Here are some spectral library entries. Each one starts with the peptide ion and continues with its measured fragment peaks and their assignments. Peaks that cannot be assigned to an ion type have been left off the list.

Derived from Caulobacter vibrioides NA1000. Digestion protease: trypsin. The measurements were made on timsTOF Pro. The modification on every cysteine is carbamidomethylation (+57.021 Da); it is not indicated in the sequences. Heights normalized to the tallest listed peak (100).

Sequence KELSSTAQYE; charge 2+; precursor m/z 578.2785
[293.116, 7] <y2-H2O>, [311.123, 25] <y2>, [347.156, 11] <int SSTA>, [371.229, 8] <b3>, [458.262, 12] <b4>, [628.329, 25] <b6-H2O>, [646.344, 12] <b6>, [699.362, 5] <b7-H2O>, [717.379, 38] <b7>, [827.423, 12] <b8-H2O>
[845.435, 100] <b8>, [991.475, 11] <b9-NH3>, [1008.505, 5] <b9>
Assignment confidence: 99%

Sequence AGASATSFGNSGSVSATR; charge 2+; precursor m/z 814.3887
[287.133, 5] <b4>, [358.176, 6] <b5>, [434.233, 9] <y4>, [459.215, 11] <b6>, [585.282, 4] <y12^2>, [635.808, 5] <y13^2>, [671.328, 5] <y14^2>, [675.313, 5] <b8-H2O>, [693.334, 6] <b8>, [705.838, 4] <y15-H2O^2>
[714.836, 14] <y15^2>, [732.334, 4] <b9-H2O>, [764.386, 18] <y8>, [864.385, 6] <b10>, [878.436, 9] <y9>, [935.461, 14] <y10>, [1082.523, 11] <y11>, [1095.460, 7] <b13>, [1627.764, 100] <p>
Assignment confidence: 99%

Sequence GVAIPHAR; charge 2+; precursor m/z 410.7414
[228.130, 1] <b3>, [246.154, 10] <y2>, [383.216, 3] <y3>, [463.237, 20] <y4-NH3>, [480.265, 100] <y4>, [576.318, 2] <y5-NH3>, [593.345, 20] <y5>, [646.364, 5] <b7>, [664.390, 34] <y6>
Assignment confidence: 99%